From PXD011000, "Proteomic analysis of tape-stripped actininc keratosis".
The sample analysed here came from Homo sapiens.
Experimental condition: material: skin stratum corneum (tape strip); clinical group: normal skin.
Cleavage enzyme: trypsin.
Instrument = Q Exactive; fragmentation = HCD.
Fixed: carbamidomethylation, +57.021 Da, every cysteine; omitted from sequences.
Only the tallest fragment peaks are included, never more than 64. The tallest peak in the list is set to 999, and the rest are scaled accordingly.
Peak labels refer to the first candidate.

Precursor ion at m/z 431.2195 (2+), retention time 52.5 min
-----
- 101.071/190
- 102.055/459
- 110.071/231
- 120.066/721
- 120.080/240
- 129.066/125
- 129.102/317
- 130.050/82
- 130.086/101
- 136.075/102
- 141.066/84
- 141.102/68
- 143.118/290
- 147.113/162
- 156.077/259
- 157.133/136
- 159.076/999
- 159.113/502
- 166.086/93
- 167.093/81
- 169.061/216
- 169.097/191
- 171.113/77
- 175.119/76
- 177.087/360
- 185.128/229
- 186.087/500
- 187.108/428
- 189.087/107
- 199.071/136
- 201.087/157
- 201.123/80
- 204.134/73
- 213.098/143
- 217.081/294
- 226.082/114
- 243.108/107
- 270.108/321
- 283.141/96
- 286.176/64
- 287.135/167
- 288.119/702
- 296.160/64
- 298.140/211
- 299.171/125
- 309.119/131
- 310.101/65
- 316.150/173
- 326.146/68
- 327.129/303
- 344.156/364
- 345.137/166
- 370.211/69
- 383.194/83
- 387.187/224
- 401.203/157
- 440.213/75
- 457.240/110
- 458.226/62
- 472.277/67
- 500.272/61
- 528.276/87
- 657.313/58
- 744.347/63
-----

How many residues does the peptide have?
Number of residues: 9.

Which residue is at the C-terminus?
Threonine (T)

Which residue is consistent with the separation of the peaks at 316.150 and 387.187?
Subtraction gives 71.037, which matches the residue mass of alanine (A) (71.037).

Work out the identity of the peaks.
  120.066 y1
  177.087 y2
  187.108 b2
  316.150 b3
  387.187 b4
  500.272 b5
  102.055 y1-H2O
  159.076 y2-H2O
  287.135 y3-H2O
  288.119 y3-NH3
  344.156 y4-H2O
  345.137 y4-NH3
  457.240 y5-H2O
  458.226 y5-NH3
  528.276 y6-H2O
  657.313 y7-H2O
  744.347 y8-H2O
  169.097 b2-H2O
  298.140 b3-H2O
  159.113 a2
  472.277 a5
  143.118 int(LG-CO)
  157.133 int(AL-CO)
  171.113 int(LG)
  185.128 int(AL)
  186.087 int(GQ)
  189.087 int(SE-CO)
  199.071 int(SE-H2O)
  201.087 int(EA)
  217.081 int(SE)
  243.108 int(GQG)
  299.171 int(LGQ)
  370.211 int(ALGQ)
  401.203 int(SEAL)
  101.071 immonium Q

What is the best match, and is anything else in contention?
VSEALGQGT, probability 99%